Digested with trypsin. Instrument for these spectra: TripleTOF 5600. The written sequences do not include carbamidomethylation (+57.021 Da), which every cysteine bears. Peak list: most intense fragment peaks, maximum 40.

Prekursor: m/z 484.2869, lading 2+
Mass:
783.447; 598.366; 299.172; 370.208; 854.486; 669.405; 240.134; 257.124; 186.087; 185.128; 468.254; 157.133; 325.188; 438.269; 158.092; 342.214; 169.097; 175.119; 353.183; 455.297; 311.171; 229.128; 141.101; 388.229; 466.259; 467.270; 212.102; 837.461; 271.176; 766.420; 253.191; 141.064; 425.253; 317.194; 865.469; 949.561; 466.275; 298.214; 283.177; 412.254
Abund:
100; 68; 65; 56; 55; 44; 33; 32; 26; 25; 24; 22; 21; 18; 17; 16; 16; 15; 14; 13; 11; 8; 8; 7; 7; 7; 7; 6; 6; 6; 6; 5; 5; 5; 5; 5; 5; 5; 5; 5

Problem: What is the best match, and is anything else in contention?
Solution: IANALPAAAR
How sure: 99%

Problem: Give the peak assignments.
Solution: {"internal PA-28": 141.101, "a(2)": 157.133, "y(1)-17": 158.092, "internal PA": 169.097, "y(1)": 175.119, "b(2)": 185.128, "internal AN": 186.087, "y(2)-17": 229.128, "internal PAA": 240.134, "internal ANA": 257.124, "a(3)": 271.176, "b(3)": 299.172, "internal PAAA": 311.171, "y(3)": 317.194, "a(4)": 342.214, "b(4)-17": 353.183, "b(4)": 370.208, "y(4)": 388.229, "y(5)-17": 468.254, "y(6)": 598.366, "y(7)": 669.405, "y(8)-17": 766.420, "y(8)": 783.447, "y(9)-17": 837.461, "y(9)": 854.486}

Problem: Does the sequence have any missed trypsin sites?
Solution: There are none.

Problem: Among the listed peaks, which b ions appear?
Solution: b2, b3 and b4.

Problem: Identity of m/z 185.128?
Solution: Identity of m/z 185.128: b(2) - the first 2 residues (IA), charge 1+.